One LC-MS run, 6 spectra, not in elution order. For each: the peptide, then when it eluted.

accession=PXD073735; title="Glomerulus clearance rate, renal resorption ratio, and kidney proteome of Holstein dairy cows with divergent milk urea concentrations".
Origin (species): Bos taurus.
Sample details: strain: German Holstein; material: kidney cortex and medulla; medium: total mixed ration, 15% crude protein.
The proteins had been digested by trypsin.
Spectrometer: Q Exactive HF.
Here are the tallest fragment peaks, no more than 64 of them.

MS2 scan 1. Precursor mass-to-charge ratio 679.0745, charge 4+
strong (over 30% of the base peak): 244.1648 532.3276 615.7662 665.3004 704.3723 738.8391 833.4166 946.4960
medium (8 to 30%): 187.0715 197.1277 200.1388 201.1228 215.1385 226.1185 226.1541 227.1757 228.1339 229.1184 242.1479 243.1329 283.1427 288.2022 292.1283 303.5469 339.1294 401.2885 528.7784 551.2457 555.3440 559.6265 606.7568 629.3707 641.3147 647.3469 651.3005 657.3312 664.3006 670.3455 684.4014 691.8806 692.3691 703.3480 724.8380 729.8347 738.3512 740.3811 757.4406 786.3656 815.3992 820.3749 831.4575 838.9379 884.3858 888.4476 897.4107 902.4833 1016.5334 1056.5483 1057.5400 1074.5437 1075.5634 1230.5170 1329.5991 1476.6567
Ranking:
1) KDYHIEEGEEVFYQLEGDMLLR (very high)
Peak annotations: y2 +LR at 288.2022, y3 +L at 401.2885, y4 +M at 532.3276, y5 +D at 647.3469, y6 +G at 704.3723, y7 +E at 833.4166, y8 +L at 946.4960, y9 +Q at 1074.5437, b5 at 657.3312, b6 +E at 786.3656, b9^2 +EGE at 551.2457, b10 +E at 1230.5170, b10^2 at 615.7662, b11 +V at 1329.5991, b11^2 at 665.3004, b12 +F at 1476.6567, b12^2 at 738.8391, b13^2 +Y at 820.3749, b14^2 +Q at 884.3858, y7-H2O at 815.3992, y9-H2O at 1056.5483, y9-NH3 at 1057.5400, y9-H2O^2 at 528.7784, b2-H2O at 226.1185, b7-H2O at 897.4107, b10-H2O^2 at 606.7568, b12-H2O^2 at 729.8347, internal EG at 187.0715, internal EV-CO at 201.1228, internal IE-CO at 215.1385, internal LL at 227.1757, internal EV at 229.1184, internal QL at 242.1479, internal IE at 243.1329, internal YQ at 292.1283
Elution time: 87.8 minutes

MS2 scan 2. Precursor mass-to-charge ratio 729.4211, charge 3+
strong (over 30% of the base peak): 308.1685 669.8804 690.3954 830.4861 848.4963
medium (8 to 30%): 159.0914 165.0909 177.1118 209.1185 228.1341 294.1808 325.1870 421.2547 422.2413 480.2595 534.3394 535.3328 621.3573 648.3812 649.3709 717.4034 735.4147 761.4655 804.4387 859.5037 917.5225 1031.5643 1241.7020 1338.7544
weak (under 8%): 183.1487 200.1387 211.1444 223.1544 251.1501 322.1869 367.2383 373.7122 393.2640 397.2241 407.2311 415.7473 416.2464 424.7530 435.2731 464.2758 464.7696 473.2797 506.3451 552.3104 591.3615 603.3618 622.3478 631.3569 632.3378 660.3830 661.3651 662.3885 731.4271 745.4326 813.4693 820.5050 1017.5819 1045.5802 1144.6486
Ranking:
1) VAHILNLSPPLNLNPLWFK (very high)
Peak annotations: y2 +FK at 294.1808, y3 +W at 480.2595, y5 +PL at 690.3954, y6 +N at 804.4387, y7 +L at 917.5225, y8 +N at 1031.5643, y9 +L at 1144.6486, y10 +P at 1241.7020, y10^2 at 621.3573, y11 +P at 1338.7544, y11^2 at 669.8804, b3 +VAH at 308.1685, b4 +I at 421.2547, b5 +L at 534.3394, b6 +N at 648.3812, b7 +L at 761.4655, b8 +S at 848.4963, b8^2 at 424.7530, b9^2 +P at 473.2797, y11-NH3^2 at 661.3651, b6-NH3 at 631.3569, b8-H2O at 830.4861, b8-H2O^2 at 415.7473, b9-H2O^2 at 464.2758, b9-NH3^2 at 464.7696, a5 at 506.3451, a8 at 820.5050, internal PL-CO at 183.1487, internal LN-CO at 200.1387, internal PL at 211.1444, internal HI-CO at 223.1544, internal LN at 228.1341, internal HI at 251.1501, internal AHI at 322.1869, internal PLN at 325.1870, internal PLW at 397.2241, internal PPLN at 422.2413, internal AHIL at 435.2731, internal PLNLN at 552.3104, W immonium at 159.0914, b8-H2O^2 13C at 416.2464
Elution time: 89.7 minutes

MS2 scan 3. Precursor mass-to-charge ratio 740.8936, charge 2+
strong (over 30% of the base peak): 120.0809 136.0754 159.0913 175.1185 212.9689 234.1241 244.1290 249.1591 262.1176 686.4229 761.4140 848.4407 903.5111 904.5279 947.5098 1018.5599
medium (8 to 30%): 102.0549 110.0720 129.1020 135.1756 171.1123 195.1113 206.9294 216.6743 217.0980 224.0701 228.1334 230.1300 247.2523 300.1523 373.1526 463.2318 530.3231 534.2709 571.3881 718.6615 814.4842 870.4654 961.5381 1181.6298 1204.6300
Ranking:
1) LYWAVSSTGVIER (very high)
Peak annotations: y1 +R at 175.1185, y7 at 761.4140, y8 +S at 848.4407, y9 +V at 947.5098, y10 +A at 1018.5599, y11 +W at 1204.6300, b3 +LYW at 463.2318, b4 +A at 534.2709, a2 at 249.1591, internal AV at 171.1123, E immonium at 102.0549, Y immonium at 136.0754, W immonium at 159.0913
Elution time: 76.8 minutes

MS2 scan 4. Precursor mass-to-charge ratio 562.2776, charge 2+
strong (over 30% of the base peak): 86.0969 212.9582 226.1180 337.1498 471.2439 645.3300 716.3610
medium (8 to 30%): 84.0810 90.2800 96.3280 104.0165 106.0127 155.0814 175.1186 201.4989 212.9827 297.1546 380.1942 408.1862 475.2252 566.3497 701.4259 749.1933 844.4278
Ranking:
1) [-17.0265]-QAPGAAGLGQDR (very high)
Peak annotations: y1 +R at 175.1186, y4 +GQD at 475.2252, y6 +GL at 645.3300, y7 +A at 716.3610, y9 +GA at 844.4278, y10^2 +P at 471.2439, b4 at 337.1498, b5 +A at 408.1862, a2 at 155.0814, a5 at 380.1942, internal APG at 226.1180, internal APGA at 297.1546, L/I immonium at 86.0969
Elution time: 36.1 minutes

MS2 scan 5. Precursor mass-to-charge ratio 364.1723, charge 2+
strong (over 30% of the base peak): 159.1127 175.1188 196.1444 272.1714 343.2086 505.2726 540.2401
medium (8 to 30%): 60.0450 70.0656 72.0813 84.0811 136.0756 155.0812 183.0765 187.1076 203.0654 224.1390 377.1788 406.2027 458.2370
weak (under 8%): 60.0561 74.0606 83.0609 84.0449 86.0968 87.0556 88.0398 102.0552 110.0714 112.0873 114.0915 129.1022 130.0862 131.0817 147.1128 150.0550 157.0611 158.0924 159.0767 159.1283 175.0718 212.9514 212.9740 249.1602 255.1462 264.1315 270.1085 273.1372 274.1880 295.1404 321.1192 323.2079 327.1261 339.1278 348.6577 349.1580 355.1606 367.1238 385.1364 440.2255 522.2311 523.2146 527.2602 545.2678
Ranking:
1) [-17.0265]-QASDAPR (very high)
Peak annotations: y1 +R at 175.1188, y2 +P at 272.1714, y3 +A at 343.2086, y4 +D at 458.2370, y5 +S at 545.2678, y5^2 at 273.1372, b2 +[-17.0265]-QA at 183.0765, b3 +S at 270.1085, b4 +D at 385.1364, y1-NH3 at 158.0924, y2-NH3 at 255.1462, y4-H2O at 440.2255, y5-H2O at 527.2602, y5-H2O^2 at 264.1315, b4-H2O at 367.1238, a1 at 84.0449, a2 at 155.0812, S immonium at 60.0450, P immonium at 70.0656, D immonium at 88.0398, R-NH3 immonium at 112.0873
Elution time: 13.3 minutes

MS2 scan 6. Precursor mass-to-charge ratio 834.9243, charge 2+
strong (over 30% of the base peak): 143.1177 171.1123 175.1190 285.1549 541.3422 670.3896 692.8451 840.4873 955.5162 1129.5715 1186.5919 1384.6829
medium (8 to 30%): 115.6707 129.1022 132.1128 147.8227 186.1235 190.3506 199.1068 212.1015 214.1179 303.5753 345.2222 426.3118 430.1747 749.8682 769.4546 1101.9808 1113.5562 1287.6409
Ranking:
1) AVNPTGC[+71.0371]DAVEPVAVR (very high)
Peak annotations: y1 +R at 175.1190, y3 +AV at 345.2222, y5 +PV at 541.3422, y6 +E at 670.3896, y7 +V at 769.4546, y8 +A at 840.4873, y9 +D at 955.5162, y10 +C[+71.0371] at 1129.5715, y11 +G at 1186.5919, y12 +T at 1287.6409, y13 +P at 1384.6829, y13^2 at 692.8451, y14^2 +N at 749.8682, b2 +AV at 171.1123, b3 +N at 285.1549, a2 at 143.1177, internal VN-CO at 186.1235, internal PT at 199.1068, internal NP at 212.1015, internal VN at 214.1179, internal PTGC[+71.0371] at 430.1747
Elution time: 47.5 minutes